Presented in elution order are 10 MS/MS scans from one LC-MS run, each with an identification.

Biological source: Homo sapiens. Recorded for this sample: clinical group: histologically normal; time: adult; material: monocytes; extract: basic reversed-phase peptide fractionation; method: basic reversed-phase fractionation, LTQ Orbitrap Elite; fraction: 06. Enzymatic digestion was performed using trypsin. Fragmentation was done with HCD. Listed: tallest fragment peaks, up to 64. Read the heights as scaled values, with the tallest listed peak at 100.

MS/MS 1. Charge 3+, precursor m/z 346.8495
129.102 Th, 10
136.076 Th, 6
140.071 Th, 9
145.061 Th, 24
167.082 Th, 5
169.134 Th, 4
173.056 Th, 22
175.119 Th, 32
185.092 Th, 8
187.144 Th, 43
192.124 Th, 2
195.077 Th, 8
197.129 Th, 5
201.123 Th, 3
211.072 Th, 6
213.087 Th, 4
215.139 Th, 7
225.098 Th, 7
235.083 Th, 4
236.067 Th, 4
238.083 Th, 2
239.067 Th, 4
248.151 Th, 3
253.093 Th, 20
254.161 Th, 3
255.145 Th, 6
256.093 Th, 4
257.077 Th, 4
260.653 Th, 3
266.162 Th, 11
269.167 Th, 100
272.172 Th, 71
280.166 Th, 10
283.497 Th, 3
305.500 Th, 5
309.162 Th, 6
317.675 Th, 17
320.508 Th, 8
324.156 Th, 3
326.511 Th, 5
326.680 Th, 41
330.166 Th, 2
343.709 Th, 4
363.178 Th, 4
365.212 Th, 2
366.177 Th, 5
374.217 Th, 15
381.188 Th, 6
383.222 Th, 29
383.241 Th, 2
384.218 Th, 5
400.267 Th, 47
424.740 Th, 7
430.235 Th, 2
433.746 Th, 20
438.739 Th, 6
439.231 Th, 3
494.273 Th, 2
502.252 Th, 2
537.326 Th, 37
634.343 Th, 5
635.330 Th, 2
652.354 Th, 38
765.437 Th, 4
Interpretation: [+43.0058]-ETLDHKPR (very strong, 99%)
Molecular formula: C43H71N15O15; Protein's organism: Homo sapiens; Measured neutral mass: 1037.527 Da
What each peak is: 145.061 is a1, 173.056 is b1, 175.119 is y1, 187.144 is int TL-CO, 192.124 is y3-NH3²⁺, 197.129 is int TL-H2O, 215.139 is int TL, 225.098 is int DH-CO, 253.093 is int DH, 254.161 is y2-H2O, 255.145 is y2-NH3, 256.093 is b2-H2O, 260.653 is y4-NH3²⁺, 266.162 is int HK, 269.167 is y4²⁺, 272.172 is y2, 317.675 is y5-H2O²⁺, 326.680 is y5²⁺, 330.166 is int TLD, 366.177 is int LDH, 374.217 is y6-H2O²⁺, 381.188 is int DHK, 383.222 is y6²⁺, 383.241 is y3-NH3, 400.267 is y3, 424.740 is y7-H2O²⁺, 433.746 is y7²⁺, 494.273 is int LDHK, 537.326 is y4, 634.343 is y5-H2O, 635.330 is y5-NH3, 652.354 is y5, 765.437 is y6

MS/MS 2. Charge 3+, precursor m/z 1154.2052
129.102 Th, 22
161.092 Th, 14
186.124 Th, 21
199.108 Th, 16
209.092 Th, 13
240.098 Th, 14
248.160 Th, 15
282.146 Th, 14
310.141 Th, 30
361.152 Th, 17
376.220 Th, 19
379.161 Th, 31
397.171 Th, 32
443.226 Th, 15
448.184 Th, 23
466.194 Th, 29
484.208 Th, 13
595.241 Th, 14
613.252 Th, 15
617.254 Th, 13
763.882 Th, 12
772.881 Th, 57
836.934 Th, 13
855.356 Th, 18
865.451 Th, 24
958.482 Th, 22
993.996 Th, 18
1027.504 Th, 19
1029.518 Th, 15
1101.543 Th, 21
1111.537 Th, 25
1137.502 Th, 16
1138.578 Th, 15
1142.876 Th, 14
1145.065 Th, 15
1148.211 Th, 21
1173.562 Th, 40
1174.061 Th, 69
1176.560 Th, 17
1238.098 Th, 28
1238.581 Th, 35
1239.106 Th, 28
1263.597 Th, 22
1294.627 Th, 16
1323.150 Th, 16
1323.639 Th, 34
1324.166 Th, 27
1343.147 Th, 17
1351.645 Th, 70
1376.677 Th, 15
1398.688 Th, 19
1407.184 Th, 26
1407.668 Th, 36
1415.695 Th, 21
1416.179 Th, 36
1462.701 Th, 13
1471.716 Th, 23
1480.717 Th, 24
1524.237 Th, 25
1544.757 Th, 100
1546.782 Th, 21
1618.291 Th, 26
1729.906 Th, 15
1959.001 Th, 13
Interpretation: EPTSSEQGGLEGSGSAAGEGKPALSEEERQEQTK (very strong, 99%)
Molecular formula: C139H226N42O61; Protein's organism: Homo sapiens; Measured neutral mass: 3459.594 Da
What each peak is: 129.102 is y1-H2O, 186.124 is int GK, 199.108 is a2, 209.092 is b2-H2O, 248.160 is y2, 310.141 is b3-H2O, 376.220 is y3, 397.171 is b4-H2O, 484.208 is b5-H2O, 613.252 is b6-H2O, 763.882 is y13-H2O²⁺, 772.881 is y13²⁺, 836.934 is y14²⁺, 855.356 is b9-H2O, 865.451 is y15²⁺, 958.482 is y17²⁺, 993.996 is y18²⁺, 1029.518 is y19²⁺, 1101.543 is y21²⁺, 1145.065 is y22²⁺, 1148.211 is parent-H2O³⁺, 1173.562 is y23²⁺, 1174.061 is y23²⁺ 13C, 1176.560 is y9, 1238.098 is y24²⁺, 1263.597 is y10, 1294.627 is y25²⁺, 1323.150 is y26²⁺, 1343.147 is y27-NH3²⁺, 1351.645 is y27²⁺, 1376.677 is y11, 1407.184 is y28-NH3²⁺, 1415.695 is y28²⁺, 1471.716 is y29-NH3²⁺, 1544.757 is y13, 1729.906 is y15

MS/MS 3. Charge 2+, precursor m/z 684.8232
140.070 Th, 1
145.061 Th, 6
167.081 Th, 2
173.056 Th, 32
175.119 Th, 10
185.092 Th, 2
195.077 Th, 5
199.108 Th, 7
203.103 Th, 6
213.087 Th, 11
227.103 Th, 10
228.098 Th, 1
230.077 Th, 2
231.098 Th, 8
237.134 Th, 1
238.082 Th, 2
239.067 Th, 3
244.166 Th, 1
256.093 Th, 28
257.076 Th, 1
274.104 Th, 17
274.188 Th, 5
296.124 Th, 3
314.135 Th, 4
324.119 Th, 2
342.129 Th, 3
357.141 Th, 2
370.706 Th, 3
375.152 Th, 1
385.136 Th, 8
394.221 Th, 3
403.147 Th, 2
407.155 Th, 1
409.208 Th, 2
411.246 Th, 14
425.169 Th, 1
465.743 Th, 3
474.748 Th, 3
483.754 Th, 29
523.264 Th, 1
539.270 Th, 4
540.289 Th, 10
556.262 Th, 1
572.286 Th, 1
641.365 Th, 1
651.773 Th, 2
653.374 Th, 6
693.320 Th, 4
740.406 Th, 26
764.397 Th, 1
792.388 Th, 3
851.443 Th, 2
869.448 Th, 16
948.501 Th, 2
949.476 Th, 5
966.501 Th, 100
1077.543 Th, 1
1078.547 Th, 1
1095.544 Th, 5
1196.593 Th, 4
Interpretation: [+43.0058]-ETEPESLEHVR (very strong, 99%)
Molecular formula: C56H89N17O23; Protein's organism: Homo sapiens; Measured neutral mass: 1367.632 Da
What each peak is: 145.061 is a1, 173.056 is b1, 175.119 is y1, 199.108 is int EP-CO, 203.103 is int TE-CO, 213.087 is int TE-H2O, 227.103 is int EP, 231.098 is int TE, 237.134 is int HV, 256.093 is b2-H2O, 274.104 is b2, 274.188 is y2, 296.124 is int PES-H2O, 314.135 is int PES, 370.706 is y6²⁺, 375.152 is a3, 385.136 is b3-H2O, 394.221 is y3-NH3, 403.147 is b3, 411.246 is y3, 474.748 is y8-H2O²⁺, 483.754 is y8²⁺, 523.264 is y4-NH3, 539.270 is y9-H2O²⁺, 540.289 is y4, 556.262 is int PESLE, 653.374 is y5, 693.320 is int PESLEH, 740.406 is y6, 851.443 is y7-H2O, 869.448 is y7, 949.476 is y8-NH3, 966.501 is y8, 1077.543 is y9-H2O, 1078.547 is y9-H2O 13C, 1095.544 is y9, 1196.593 is y10

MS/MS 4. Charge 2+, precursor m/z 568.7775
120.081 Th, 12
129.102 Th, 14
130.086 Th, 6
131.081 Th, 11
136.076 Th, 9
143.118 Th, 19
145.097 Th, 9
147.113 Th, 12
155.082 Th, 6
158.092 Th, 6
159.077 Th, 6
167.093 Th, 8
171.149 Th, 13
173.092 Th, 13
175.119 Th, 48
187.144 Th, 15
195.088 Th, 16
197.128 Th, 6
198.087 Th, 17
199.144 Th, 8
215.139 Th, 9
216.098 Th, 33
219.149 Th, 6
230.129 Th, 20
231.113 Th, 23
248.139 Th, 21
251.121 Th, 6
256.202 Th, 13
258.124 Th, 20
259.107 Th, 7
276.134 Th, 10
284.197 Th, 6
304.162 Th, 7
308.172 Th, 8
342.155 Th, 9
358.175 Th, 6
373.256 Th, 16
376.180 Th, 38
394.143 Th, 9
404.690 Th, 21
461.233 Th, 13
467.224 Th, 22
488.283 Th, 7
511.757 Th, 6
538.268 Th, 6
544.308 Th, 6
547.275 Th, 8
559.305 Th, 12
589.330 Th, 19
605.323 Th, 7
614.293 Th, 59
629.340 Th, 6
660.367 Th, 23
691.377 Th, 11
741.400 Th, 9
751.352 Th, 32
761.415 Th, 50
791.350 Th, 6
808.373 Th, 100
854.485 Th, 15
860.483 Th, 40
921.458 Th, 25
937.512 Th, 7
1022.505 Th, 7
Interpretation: [+43.0058]-ATLGHFYER (very strong, 99%)
Molecular formula: C51H73N15O15; Protein's organism: Homo sapiens; Measured neutral mass: 1135.540 Da
What each peak is: 120.081 is imm F, 136.076 is imm Y, 158.092 is y1-NH3, 167.093 is int GH-CO, 175.119 is y1, 187.144 is int TL-CO, 195.088 is int GH, 197.128 is int TL-H2O, 198.087 is b2-H2O, 215.139 is int TL, 216.098 is b2, 304.162 is y2, 308.172 is int LGH, 342.155 is int GHF, 376.180 is y5²⁺, 404.690 is y6²⁺, 461.233 is y7²⁺, 467.224 is y3, 511.757 is y8²⁺, 614.293 is y4, 751.352 is y5, 791.350 is y6-NH3, 808.373 is y6, 921.458 is y7, 1022.505 is y8

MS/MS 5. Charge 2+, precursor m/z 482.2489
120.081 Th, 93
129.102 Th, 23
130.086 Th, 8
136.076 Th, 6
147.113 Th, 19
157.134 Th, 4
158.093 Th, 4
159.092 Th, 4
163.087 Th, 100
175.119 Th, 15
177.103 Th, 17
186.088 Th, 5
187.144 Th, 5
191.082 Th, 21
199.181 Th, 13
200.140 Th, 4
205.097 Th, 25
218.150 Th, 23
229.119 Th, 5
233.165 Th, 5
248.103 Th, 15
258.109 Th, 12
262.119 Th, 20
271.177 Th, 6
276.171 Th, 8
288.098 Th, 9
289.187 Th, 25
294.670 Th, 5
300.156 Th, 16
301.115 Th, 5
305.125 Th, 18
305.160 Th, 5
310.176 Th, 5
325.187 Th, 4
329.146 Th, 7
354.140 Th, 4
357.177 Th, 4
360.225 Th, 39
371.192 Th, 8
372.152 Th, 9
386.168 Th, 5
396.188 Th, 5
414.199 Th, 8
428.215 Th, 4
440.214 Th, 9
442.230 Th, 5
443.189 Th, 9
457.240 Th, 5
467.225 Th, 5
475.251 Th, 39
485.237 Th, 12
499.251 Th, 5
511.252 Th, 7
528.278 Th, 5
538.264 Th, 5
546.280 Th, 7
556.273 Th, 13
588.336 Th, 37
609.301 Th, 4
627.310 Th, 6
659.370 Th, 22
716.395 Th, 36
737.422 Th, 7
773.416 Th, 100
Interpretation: [+43.0058]-FGGALDAAAK (very strong, 99%)
Molecular formula: C42H66N12O14; Protein's organism: Homo sapiens; Measured neutral mass: 962.483 Da
What each peak is: 120.081 is imm F, 129.102 is y1-H2O, 130.086 is y1-NH3, 147.113 is y1, 163.087 is a1, 186.088 is int GGA, 191.082 is b1, 200.140 is y2-H2O, 218.150 is y2, 229.119 is int LD, 248.103 is b2, 258.109 is int DAA, 271.177 is y3-H2O, 289.187 is y3, 294.670 is y6²⁺, 300.156 is int ALD, 305.125 is b3, 329.146 is int DAAA, 357.177 is int GALD, 360.225 is y4, 371.192 is int ALDA, 457.240 is y5-H2O, 475.251 is y5, 588.336 is y6, 659.370 is y7, 716.395 is y8, 773.416 is y9

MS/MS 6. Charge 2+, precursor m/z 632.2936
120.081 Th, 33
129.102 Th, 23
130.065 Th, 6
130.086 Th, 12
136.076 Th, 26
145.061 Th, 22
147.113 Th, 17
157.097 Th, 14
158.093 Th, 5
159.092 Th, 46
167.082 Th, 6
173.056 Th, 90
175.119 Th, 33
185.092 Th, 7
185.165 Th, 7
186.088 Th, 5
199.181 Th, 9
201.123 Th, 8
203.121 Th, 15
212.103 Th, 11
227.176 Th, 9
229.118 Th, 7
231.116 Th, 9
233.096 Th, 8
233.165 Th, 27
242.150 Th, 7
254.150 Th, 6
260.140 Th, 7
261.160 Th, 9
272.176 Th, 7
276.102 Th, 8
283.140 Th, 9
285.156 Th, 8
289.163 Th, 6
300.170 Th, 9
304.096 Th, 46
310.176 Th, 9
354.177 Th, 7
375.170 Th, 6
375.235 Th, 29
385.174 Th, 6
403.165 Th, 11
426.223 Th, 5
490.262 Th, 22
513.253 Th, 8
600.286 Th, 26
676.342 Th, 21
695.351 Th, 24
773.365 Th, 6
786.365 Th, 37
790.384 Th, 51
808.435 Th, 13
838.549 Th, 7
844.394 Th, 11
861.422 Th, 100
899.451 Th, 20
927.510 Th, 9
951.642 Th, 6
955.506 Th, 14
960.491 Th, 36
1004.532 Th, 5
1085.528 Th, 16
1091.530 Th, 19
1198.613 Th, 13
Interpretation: [+43.0058]-EMVANWDSLR (very strong, 99%)
Molecular formula: C53H82N16O18S; Protein's organism: Homo sapiens; Measured neutral mass: 1262.573 Da
What each peak is: 145.061 is a1, 158.093 is y1-NH3, 159.092 is imm W, 173.056 is b1, 175.119 is y1, 186.088 is int AN, 201.123 is int SL, 203.121 is int MV-CO, 231.116 is int MV, 276.102 is a2, 285.156 is int VAN, 304.096 is b2, 375.170 is a3, 375.235 is y3, 403.165 is b3, 490.262 is y4, 676.342 is y5, 773.365 is y6-NH3, 790.384 is y6, 844.394 is y7-NH3, 861.422 is y7, 960.491 is y8, 1091.530 is y9

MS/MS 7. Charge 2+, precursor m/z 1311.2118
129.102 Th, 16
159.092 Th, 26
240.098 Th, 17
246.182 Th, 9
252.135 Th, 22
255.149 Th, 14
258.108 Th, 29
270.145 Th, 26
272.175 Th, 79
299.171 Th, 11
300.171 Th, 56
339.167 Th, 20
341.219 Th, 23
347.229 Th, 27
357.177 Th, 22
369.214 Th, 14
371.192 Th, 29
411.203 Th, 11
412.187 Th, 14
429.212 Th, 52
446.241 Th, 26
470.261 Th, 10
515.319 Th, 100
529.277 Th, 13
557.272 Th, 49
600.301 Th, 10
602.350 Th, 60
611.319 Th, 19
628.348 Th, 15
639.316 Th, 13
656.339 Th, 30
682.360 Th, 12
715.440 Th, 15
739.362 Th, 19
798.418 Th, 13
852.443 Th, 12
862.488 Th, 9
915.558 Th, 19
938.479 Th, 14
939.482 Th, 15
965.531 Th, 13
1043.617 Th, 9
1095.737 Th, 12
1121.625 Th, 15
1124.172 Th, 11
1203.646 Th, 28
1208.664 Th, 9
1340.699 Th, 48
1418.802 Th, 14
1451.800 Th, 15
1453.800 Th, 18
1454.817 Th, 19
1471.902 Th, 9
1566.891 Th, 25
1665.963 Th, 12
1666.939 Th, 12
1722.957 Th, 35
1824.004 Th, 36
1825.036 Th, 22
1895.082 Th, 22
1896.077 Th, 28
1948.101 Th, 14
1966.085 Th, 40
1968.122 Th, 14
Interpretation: WLEQVAATGVLLHC[+57.0215]QSLLSPATVK (very strong, 99%)
Molecular formula: C118H193N31O34S; Protein's organism: Homo sapiens; Measured neutral mass: 2620.409 Da
What each peak is: 129.102 is y1-H2O, 159.092 is imm W, 240.098 is int EQ-H2O, 246.182 is y2, 252.135 is int PAT-H2O, 258.108 is int EQ, 270.145 is int PAT, 272.175 is a2, 299.171 is int QVA, 300.171 is b2, 339.167 is int EQV-H2O, 347.229 is y3, 357.177 is int EQV, 369.214 is int LSPA, 371.192 is int LEQ, 411.203 is b3-H2O, 429.212 is b3, 470.261 is int LEQV, 515.319 is y5, 529.277 is a4, 557.272 is b4, 602.350 is y6, 628.348 is a5, 639.316 is b5-NH3, 656.339 is b5, 715.440 is y7, 798.418 is b7, 915.558 is y9, 938.479 is b9-H2O, 939.482 is b9-H2O 13C, 1043.617 is y10, 1203.646 is y11, 1340.699 is y12, 1418.802 is b13, 1453.800 is y13, 1566.891 is y14, 1665.963 is y15, 1722.957 is y16, 1824.004 is y17, 1948.101 is y19-H2O, 1966.085 is y19

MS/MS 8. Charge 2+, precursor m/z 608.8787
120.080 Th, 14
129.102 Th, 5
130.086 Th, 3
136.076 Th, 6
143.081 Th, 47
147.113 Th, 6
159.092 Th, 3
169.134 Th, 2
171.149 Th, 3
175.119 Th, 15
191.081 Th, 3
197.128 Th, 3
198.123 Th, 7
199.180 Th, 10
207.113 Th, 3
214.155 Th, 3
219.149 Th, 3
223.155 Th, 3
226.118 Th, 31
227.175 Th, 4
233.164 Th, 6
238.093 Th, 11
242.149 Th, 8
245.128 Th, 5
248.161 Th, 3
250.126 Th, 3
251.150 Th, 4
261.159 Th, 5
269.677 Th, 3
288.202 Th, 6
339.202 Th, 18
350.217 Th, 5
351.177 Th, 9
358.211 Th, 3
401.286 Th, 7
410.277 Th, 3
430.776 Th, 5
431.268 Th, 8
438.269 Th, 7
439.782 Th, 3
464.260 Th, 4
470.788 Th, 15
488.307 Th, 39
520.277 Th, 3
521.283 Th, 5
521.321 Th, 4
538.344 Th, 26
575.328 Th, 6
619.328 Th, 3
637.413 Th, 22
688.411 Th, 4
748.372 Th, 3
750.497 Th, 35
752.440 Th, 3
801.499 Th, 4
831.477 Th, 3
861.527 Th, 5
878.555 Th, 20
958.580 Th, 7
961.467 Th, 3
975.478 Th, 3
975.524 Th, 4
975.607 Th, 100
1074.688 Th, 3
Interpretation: [+43.0058]-VVPQLVHILR (very strong, 99%)
Molecular formula: C56H97N17O13; Protein's organism: Homo sapiens; Measured neutral mass: 1215.743 Da
What each peak is: 143.081 is b1, 169.134 is int VP-CO, 175.119 is y1, 197.128 is int VP, 198.123 is int PQ-CO, 199.180 is int IL-CO, 214.155 is a2, 223.155 is int HI-CO, 226.118 is int PQ, 227.175 is int IL, 242.149 is b2, 251.150 is int HI, 288.202 is y2, 339.202 is b3, 350.217 is int LVH, 401.286 is y3, 431.268 is y7-NH3²⁺, 438.269 is int VPQL, 439.782 is y7²⁺, 488.307 is y8²⁺, 521.321 is y4-NH3, 538.344 is y4, 575.328 is int PQLVH, 637.413 is y5, 688.411 is int PQLVHI, 750.497 is y6, 861.527 is y7-NH3, 878.555 is y7, 958.580 is y8-NH3, 975.607 is y8

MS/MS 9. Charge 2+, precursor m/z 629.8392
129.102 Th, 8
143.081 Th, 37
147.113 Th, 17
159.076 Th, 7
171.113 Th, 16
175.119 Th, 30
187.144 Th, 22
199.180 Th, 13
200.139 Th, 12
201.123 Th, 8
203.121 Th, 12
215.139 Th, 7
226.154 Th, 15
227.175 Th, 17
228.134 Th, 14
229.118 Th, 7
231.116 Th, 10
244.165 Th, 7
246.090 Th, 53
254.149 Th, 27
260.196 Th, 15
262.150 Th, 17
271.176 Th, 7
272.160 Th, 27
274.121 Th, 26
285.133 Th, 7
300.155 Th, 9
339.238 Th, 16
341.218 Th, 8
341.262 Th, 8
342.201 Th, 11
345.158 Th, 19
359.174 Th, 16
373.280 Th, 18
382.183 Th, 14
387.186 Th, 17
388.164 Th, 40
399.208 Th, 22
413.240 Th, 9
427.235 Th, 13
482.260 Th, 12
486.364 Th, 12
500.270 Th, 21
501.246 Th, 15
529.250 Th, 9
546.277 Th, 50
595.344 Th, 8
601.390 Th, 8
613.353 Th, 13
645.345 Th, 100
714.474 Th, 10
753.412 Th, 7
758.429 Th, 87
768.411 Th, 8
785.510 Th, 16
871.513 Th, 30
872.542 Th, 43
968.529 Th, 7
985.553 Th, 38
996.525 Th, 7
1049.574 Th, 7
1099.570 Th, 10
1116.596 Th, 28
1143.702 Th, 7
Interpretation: [+43.0058]-VMNLIVFHSR (very strong, 99%)
Molecular formula: C56H91N17O14S; Protein's organism: Homo sapiens; Measured neutral mass: 1257.664 Da
What each peak is: 143.081 is b1, 175.119 is y1, 199.180 is int LI-CO, 200.139 is int NL-CO, 227.175 is int LI, 228.134 is int NL, 246.090 is int MN, 262.150 is y2, 274.121 is b2, 285.133 is int FH, 341.218 is int NLI, 359.174 is int MNL, 382.183 is y3-NH3, 388.164 is b3, 399.208 is y3, 501.246 is b4, 529.250 is y4-NH3, 546.277 is y4, 645.345 is y5, 758.429 is y6, 871.513 is y7, 968.529 is y8-NH3, 985.553 is y8, 1099.570 is y9-NH3, 1116.596 is y9

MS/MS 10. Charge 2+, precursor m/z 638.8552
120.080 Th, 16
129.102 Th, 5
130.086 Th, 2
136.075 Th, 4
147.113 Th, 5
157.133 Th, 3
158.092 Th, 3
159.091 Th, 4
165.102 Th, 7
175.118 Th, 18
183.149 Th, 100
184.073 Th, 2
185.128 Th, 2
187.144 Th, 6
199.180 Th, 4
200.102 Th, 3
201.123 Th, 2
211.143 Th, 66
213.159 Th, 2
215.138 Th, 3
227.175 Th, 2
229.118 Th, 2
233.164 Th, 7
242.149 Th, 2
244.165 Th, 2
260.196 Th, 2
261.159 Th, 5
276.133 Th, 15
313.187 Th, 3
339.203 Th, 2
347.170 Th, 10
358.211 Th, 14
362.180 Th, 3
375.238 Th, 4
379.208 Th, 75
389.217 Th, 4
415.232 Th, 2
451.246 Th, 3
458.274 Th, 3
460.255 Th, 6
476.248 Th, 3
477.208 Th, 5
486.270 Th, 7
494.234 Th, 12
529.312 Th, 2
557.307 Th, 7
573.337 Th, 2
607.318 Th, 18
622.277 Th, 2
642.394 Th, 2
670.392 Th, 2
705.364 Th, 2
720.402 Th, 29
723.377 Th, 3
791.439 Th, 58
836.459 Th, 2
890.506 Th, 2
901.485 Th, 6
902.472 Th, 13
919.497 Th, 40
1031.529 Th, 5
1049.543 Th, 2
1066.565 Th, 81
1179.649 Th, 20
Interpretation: PLFQALIDGFR (very strong, 99%)
Molecular formula: C61H93N15O15; Protein's organism: Homo sapiens; Measured neutral mass: 1275.696 Da
What each peak is: 120.080 is imm F, 157.133 is int AL-CO, 158.092 is y1-NH3, 175.118 is y1, 183.149 is a2, 185.128 is int AL, 199.180 is int LI-CO, 200.102 is int QA, 201.123 is int ID-CO, 211.143 is b2, 227.175 is int LI, 229.118 is int ID, 233.164 is int LF-CO, 261.159 is int LF, 276.133 is int FQ, 313.187 is int QAL, 347.170 is int FQA, 358.211 is b3, 362.180 is y3-NH3, 379.208 is y3, 389.217 is int LFQ, 451.246 is y8-H2O²⁺, 458.274 is a4, 460.255 is y8²⁺, 477.208 is y4-NH3, 486.270 is b4, 494.234 is y4, 529.312 is a5, 557.307 is b5, 607.318 is y5, 642.394 is a6, 670.392 is b6, 720.402 is y6, 791.439 is y7, 901.485 is y8-H2O, 902.472 is y8-NH3, 919.497 is y8, 1049.543 is y9-NH3, 1066.565 is y9, 1179.649 is y10